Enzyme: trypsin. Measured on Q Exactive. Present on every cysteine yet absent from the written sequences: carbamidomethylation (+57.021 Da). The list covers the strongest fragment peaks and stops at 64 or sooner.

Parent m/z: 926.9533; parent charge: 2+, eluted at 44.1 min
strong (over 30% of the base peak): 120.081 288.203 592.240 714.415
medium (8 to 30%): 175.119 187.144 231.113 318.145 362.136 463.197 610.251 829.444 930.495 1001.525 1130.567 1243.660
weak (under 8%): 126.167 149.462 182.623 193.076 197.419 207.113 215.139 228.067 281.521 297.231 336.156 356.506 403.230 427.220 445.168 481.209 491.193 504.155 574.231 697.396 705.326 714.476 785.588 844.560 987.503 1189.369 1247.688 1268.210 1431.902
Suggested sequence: [-17.0265]-QYSFTIEATDPTIDLR (confident)
Modifications: cyclisation to pyroglutamate on the N-terminus; Molecular formula: C83H125N19O29; Calculated mass: 1851.8891 Da; Precursor error: +1.6 ppm; Share of listed intensity explained: 80%; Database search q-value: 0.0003; Precursor neutral mass: 1851.892 Da; Order taken from the database: Q1-S3, F4-T5, P11-I13
Matched peaks:
714.415	y6
288.203	y2
592.240	b5-18
120.081	F immonium
1130.567	y10
318.145	internal SFT-18
1001.525	y9
610.251	b5
930.495	y8
362.136	b3
175.119	y1
187.144	internal TI-28
829.444	y7
1243.660	y11
491.193	b4-18
336.156	internal SFT
403.230	y3
215.139	internal TI
705.326	b6-18
697.396	y6-17
427.220	internal DPTI